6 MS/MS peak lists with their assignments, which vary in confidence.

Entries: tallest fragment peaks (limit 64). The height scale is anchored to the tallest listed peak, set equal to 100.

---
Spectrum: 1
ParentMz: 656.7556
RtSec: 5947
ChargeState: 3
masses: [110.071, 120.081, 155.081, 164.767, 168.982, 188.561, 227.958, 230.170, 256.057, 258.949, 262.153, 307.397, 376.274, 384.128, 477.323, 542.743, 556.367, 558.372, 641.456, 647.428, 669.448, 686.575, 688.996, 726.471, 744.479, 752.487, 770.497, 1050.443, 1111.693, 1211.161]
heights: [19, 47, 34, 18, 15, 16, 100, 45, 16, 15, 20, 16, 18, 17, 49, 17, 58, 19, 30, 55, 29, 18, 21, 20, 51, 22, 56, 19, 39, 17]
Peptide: (tmt)-VLNLTLIDLPGLTK(tmt) [99%]
Error: +0.7 ppm
Neutral mass: 1967.245 Da
Peak assignments: 155.081 int. PG; 230.170 whole tag; 376.274 y1+; 477.323 y2+; 556.367 b3+; 641.456 a4+; 647.428 y4+; 669.448 b4+; 726.471 y5-H2O+; 744.479 y5+; 752.487 b5-H2O+; 770.497 b5+; 1111.693 b8+

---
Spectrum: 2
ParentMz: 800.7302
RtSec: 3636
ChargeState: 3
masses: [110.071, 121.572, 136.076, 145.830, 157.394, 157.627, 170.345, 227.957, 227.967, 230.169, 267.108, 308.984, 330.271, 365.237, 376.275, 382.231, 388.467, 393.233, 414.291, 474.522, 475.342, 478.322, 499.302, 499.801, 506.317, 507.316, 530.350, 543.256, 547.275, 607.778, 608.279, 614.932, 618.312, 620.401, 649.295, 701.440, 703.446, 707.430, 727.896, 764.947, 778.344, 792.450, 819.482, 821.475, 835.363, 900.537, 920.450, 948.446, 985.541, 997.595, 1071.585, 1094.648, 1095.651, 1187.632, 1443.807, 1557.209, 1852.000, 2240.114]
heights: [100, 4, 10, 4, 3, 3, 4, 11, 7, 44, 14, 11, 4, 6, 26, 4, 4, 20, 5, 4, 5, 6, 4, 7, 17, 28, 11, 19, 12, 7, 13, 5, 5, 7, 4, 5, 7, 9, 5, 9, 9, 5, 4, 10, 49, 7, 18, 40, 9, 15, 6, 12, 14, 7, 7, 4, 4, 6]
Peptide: (tmt)-GMEAC(cam)GIHETTYNSIMK(tmt) [99%]
Error: -0.1 ppm
Neutral mass: 2399.169 Da
Peak assignments: 110.071 imm. H; 136.076 imm. Y; 230.169 whole tag; 267.108 int. HE; 376.275 y1+; 507.316 y2+; 543.256 b8++; 547.275 b3+; 607.778 b9++; 618.312 b4+; 620.401 y3+; 649.295 b10-H2O++; 707.430 y4+; 778.344 b5+; 821.475 y5+; 835.363 b6+; 920.450 a7+; 948.446 b7+

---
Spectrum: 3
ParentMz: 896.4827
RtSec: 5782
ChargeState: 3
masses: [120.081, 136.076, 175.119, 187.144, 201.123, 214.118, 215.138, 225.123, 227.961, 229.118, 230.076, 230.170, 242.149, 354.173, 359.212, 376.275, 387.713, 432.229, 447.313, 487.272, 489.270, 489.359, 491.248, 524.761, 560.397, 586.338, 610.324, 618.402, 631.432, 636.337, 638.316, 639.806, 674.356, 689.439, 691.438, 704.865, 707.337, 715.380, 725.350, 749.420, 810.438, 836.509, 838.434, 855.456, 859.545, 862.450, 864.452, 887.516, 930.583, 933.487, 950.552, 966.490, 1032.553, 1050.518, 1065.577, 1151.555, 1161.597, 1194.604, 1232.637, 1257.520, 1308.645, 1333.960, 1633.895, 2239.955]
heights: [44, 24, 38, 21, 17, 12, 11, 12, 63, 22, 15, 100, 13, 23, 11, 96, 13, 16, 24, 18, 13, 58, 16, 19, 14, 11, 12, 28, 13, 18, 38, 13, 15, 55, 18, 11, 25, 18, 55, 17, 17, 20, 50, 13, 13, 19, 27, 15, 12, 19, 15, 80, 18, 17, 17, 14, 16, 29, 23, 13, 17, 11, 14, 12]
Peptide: (tmt)-TC(cam)FSLQLDNVTLDNFAELK(tmt) via the M+1 peak [90%]
Protein's organism: Drosophila melanogaster
Neutral mass: 2686.426 Da (M+1 peak)
Peak assignments: 120.081 imm. F; 187.144 int. TL-CO; 201.123 int. SL; 214.118 int. NV; 215.138 int. TL; 229.118 int. LD; 230.076 int. DN; 230.170 whole tag; 242.149 int. LQ; 376.275 y1+; 489.359 y2+; 491.248 b2+; 610.324 a3+; 618.402 y3+; 638.316 b3+; 689.439 y4+; 707.337 b4-H2O+; 725.350 b4+; 810.438 a5+; 836.509 y5+; 838.434 b5+; 950.552 y6+; 966.490 b6+; 1065.577 y7+; 1194.604 b8+; 1308.645 b9+

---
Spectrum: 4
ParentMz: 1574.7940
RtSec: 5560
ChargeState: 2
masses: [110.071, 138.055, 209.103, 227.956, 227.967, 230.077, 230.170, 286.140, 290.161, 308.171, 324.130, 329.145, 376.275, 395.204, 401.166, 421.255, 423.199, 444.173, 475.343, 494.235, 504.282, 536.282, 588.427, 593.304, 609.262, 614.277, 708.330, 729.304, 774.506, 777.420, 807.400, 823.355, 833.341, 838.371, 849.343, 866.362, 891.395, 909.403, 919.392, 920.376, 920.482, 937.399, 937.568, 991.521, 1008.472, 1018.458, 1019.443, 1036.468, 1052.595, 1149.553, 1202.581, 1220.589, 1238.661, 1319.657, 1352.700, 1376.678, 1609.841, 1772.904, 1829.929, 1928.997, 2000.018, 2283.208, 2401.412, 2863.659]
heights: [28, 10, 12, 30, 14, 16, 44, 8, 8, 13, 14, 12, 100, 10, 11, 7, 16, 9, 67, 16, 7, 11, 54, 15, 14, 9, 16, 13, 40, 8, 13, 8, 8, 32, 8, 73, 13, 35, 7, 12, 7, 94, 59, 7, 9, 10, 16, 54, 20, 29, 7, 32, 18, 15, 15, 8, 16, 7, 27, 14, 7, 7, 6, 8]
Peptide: NDVDGLDHAVLAVGYGSINGEDYWLVK(tmt) [99%]
Error: +0.6 ppm
Protein's organism: Drosophila melanogaster
Neutral mass: 3147.573 Da
Peak assignments: 110.071 imm. H; 209.103 int. HA; 230.077 b2+; 230.170 whole tag; 286.140 int. DGL; 308.171 int. HAV; 324.130 int. DHA; 329.145 b3+; 376.275 y1+; 401.166 int. DGLD; 421.255 int. HAVL; 423.199 int. GLDH; 444.173 b4+; 475.343 y2+; 588.427 y3+; 614.277 b6+; 729.304 b7+; 774.506 y4+; 838.371 a8+; 849.343 b8-NH3+; 866.362 b8+; 909.403 a9+; 919.392 b9-H2O+; 920.376 b9-NH3+; 937.399 b9+; 937.568 y5+; 991.521 y16-H2O++; 1008.472 a10+; 1018.458 b10-H2O+; 1019.443 b10-NH3+; 1036.468 b10+; 1052.595 y6+; 1149.553 b11+; 1202.581 b12-H2O+; 1220.589 b12+; 1238.661 y8+; 1319.657 b13+; 1352.700 y9+; 1376.678 b14+; 1609.841 y12+; 1772.904 y13+; 1829.929 y14+; 1928.997 y15+; 2000.018 y16+; 2283.208 y19+

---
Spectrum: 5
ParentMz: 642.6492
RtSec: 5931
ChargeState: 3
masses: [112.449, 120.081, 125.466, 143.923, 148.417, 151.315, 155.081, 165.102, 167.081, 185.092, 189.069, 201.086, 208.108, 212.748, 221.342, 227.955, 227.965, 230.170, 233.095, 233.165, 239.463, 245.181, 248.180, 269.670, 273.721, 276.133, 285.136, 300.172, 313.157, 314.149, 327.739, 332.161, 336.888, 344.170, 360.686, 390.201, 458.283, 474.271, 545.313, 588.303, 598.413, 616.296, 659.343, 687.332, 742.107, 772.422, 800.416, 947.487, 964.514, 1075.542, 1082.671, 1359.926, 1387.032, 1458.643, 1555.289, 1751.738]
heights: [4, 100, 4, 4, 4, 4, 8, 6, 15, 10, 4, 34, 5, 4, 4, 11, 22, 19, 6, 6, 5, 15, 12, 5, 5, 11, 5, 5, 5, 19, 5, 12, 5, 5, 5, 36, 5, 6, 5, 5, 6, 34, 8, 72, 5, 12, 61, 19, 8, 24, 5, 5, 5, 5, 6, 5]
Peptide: (tmt)-C(cam)PEALFQPSFLGMEA [90%]
Error: -0.4 ppm
Protein's organism: Drosophila melanogaster
Neutral mass: 1924.926 Da
Peak assignments: 120.081 imm. F; 167.081 int. PS-H2O; 185.092 int. PS; 189.069 int. GM; 201.086 y2-H2O+; 230.170 whole tag; 276.133 int. FQ; 314.149 int. PSF-H2O; 332.161 int. PSF; 390.201 b1+; 588.303 a3+; 616.296 b3+; 659.343 a4+; 687.332 b4+; 772.422 a5+; 800.416 b5+; 947.487 b6+; 1075.542 b7+

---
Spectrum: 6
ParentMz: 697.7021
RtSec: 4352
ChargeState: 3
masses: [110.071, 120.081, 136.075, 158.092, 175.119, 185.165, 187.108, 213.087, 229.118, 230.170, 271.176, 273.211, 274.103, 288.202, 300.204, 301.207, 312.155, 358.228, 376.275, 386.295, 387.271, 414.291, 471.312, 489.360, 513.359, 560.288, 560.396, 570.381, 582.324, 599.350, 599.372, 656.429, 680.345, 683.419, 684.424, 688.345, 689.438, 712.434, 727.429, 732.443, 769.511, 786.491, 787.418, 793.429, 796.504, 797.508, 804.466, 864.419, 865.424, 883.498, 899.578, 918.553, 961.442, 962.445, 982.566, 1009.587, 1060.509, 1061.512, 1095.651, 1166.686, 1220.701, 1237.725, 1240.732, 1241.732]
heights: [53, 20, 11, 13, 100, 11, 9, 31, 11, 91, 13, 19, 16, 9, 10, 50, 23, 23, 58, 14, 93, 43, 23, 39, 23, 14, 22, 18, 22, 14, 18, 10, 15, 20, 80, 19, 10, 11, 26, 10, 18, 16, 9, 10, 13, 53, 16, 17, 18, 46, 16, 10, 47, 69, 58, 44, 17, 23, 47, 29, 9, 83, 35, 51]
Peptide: (tmt)-QLQQIDGTLSTIEMQ(deam)R [20%]; alternatively (tmt)-QLQQIDGTLSTIEMQR via the M+1 peak [15%]
Either deamidation, or the instrument picked a heavier isotope.
Neutral mass: 2090.084 Da
Peak assignments, assuming the first: 158.092 y1-NH3+; 175.119 y1+; 230.170 whole tag; 358.228 b1+; 471.312 b2+; 599.372 b3+; 727.429 b4+

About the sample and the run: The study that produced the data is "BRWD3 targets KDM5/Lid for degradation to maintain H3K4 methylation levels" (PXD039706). Sample from Drosophila melanogaster. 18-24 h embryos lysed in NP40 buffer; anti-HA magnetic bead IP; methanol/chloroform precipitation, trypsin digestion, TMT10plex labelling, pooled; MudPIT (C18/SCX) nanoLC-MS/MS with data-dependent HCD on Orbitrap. Sample details: material: embryos; time: 18-24 h after egg laying; extract: anti-HA immunoprecipitation; mixed conditions: BRWD3-HA IP and Oregon-R control IP, 3 replicates each. Digestion was done with trypsin. Precursors were fragmented using HCD; instrument: Orbitrap Fusion.